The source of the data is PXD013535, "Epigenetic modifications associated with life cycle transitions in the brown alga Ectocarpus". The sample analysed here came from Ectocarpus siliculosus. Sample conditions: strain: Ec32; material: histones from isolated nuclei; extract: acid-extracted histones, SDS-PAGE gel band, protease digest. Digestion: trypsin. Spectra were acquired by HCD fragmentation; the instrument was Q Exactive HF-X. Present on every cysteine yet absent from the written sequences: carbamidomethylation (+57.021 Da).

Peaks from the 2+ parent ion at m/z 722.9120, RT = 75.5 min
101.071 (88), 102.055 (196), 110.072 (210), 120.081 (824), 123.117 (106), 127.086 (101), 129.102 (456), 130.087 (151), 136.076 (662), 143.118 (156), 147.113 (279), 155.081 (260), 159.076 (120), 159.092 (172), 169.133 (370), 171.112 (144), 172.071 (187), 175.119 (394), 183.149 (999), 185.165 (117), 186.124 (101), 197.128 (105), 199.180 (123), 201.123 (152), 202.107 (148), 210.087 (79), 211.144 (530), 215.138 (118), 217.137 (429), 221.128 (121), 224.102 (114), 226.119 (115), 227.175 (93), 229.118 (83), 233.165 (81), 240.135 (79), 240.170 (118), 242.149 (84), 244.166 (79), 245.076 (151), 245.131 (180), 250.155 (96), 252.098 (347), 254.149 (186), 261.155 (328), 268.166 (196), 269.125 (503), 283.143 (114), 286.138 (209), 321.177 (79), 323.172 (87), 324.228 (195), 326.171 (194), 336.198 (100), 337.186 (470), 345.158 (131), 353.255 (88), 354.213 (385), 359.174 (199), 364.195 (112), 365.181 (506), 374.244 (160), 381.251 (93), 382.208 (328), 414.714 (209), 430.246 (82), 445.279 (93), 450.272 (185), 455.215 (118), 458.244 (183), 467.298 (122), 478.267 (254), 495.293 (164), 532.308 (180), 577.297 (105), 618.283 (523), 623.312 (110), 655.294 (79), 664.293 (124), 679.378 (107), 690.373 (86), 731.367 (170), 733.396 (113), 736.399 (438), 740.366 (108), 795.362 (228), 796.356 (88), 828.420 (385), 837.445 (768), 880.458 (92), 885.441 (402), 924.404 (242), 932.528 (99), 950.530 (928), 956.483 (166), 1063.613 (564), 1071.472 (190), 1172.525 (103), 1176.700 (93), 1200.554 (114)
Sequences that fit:
  NGPIILTGFSALNK (confidence 99%)
Elemental formula: C66H109N17O19; Monoisotopic mass: 1443.8086 Da; Mass error: +0.6 ppm; Protein match: Acetyl-CoA carboxylase, partial (ACC, D7FZG6); Residues: 585-598; Stretches of unproven order: N1-G2
Matched peaks:
* 120.081 = imm F
* 129.102 = y1-H2O
* 130.087 = y1-NH3
* 147.113 = y1
* 172.071 = b2
* 252.098 = b3-NH3
* 261.155 = y2
* 268.166 = internal GPI
* 269.125 = b3
* 324.228 = internal PII
* 354.213 = a4
* 364.195 = b4-H2O
* 365.181 = b4-NH3
* 374.244 = y3
* 381.251 = internal GPII
* 382.208 = b4
* 445.279 = y4
* 467.298 = a5
* 478.267 = b5-NH3
* 495.293 = b5
* 532.308 = y5
* 679.378 = y6
* 736.399 = y7
* 837.445 = y8
* 932.528 = y9-H2O
* 950.530 = y9
* 1063.613 = y10
* 1176.700 = y11